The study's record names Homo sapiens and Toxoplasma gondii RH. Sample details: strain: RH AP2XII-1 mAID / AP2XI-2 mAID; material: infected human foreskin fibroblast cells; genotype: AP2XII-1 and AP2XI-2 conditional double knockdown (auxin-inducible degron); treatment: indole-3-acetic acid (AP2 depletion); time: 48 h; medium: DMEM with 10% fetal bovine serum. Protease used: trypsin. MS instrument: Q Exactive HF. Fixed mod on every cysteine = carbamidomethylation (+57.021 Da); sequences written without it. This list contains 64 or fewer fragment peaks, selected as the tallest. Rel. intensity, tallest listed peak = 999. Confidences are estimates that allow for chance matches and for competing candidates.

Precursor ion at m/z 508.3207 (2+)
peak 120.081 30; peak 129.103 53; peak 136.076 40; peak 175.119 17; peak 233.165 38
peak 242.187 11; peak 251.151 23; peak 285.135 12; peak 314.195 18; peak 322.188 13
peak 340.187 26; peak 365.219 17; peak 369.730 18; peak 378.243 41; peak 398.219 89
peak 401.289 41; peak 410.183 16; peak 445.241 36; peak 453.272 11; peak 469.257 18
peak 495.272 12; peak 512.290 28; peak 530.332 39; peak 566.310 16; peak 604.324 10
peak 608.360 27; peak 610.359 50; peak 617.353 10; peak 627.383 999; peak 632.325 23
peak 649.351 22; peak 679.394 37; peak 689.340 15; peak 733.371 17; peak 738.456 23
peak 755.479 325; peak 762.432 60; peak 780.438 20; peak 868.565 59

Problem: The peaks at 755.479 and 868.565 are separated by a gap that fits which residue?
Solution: The observed gap, 113.086, agrees with the residue mass of leucine or isoleucine (L/I), 113.084.

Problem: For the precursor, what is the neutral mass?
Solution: 1014.627 Da [(m/z − 1.00728) × 2].

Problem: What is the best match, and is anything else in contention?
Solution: FLKPELLR (prob. 99%)

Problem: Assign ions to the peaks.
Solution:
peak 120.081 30 immonium F; peak 129.103 53 unassigned; peak 136.076 40 unassigned; peak 175.119 17 y1; peak 233.165 38 a2
peak 242.187 11 int LK; peak 251.151 23 unassigned; peak 285.135 12 unassigned; peak 314.195 18 y5^2; peak 322.188 13 unassigned
peak 340.187 26 int PEL; peak 365.219 17 unassigned; peak 369.730 18 y6-NH3^2; peak 378.243 41 y6^2; peak 398.219 89 unassigned
peak 401.289 41 y3; peak 410.183 16 unassigned; peak 445.241 36 unassigned; peak 453.272 11 int PELL; peak 469.257 18 unassigned
peak 495.272 12 unassigned; peak 512.290 28 unassigned; peak 530.332 39 y4; peak 566.310 16 unassigned; peak 604.324 10 unassigned
peak 608.360 27 unassigned; peak 610.359 50 y5-NH3; peak 617.353 10 unassigned; peak 627.383 999 y5; peak 632.325 23 unassigned
peak 649.351 22 unassigned; peak 679.394 37 unassigned; peak 689.340 15 unassigned; peak 733.371 17 unassigned; peak 738.456 23 y6-NH3
peak 755.479 325 y6; peak 762.432 60 unassigned; peak 780.438 20 unassigned; peak 868.565 59 y7

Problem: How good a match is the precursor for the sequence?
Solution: Calculation gives m/z 508.3186, hence an error of +4.2 ppm.